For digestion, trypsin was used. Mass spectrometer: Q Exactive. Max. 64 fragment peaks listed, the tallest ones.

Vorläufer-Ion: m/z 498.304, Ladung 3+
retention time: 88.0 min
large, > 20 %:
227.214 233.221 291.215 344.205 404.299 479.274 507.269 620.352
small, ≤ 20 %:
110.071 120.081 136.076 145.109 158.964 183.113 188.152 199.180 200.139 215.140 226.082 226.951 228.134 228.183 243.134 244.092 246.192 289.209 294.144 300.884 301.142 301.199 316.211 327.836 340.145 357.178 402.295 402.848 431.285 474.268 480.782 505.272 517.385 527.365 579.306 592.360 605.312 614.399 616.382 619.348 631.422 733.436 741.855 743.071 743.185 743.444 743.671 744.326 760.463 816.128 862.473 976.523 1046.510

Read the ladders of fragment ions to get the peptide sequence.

Precursor m/z = 498.304, charge = 3+, neutral mass = 1491.890 Da.

With water plus a proton (19.018) as the starting point, the y ladder from the C-terminus reads:
y1 291.215: +272.197 = K(+144.10)
y2 404.299: +113.084 = L/I
y3 517.385: +113.086 = L/I
y4 631.422: +114.037 = N
y5 760.463: +129.041 = E
Delta mass, final y ion to intact peptide (MH+): 732.43 = an unread stretch

b series from the N-terminal end, starting value H+ (1.007):
b2 344.205: +343.198 = a gap that fits A + Q, after taking off the terminal +144.10 (order open)
b3 507.269: +163.064 = Y
b4 620.352: +113.083 = L/I
b5 733.436: +113.084 = L/I
b6 862.473: +129.037 = E
b7 976.523: +114.050 = N
The gap from the last b ion to the whole peptide (MH+, less water) is 498.36, which corresponds to an unread stretch

From these steps alone: {343.198}YLLENLLK[iTRAQ4plex]. Leu and Ile weigh the same, so both are written L.

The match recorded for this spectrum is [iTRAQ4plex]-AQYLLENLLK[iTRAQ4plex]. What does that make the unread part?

343.198 Da is [iTRAQ4plex]-AQ, whose residues add up to 343.198.
Total: 1491.890 Da calculated, 1491.890 Da from the precursor.

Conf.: 0.99
Peak identities: 507.269 (b3), 620.352 (b4), 404.299 (y2), 291.215 (y1), 344.205 (b2), 479.274 (a3), 733.436 (b5), 631.422 (y4), 592.360 (a4), 136.076 (Imm-Y), 517.385 (y3), 862.473 (b6), 145.109 (tag ion), 743.444 (y5-NH3), 976.523 (b7), 760.463 (y5), 226.082 (internal EN-H2O), 200.139 (internal NL-CO), 188.152 (a1), 614.399 (y4-NH3), 244.092 (internal EN), 243.134 (internal LE), 228.134 (internal NL), 357.178 (internal LEN), 215.140 (internal LE-CO)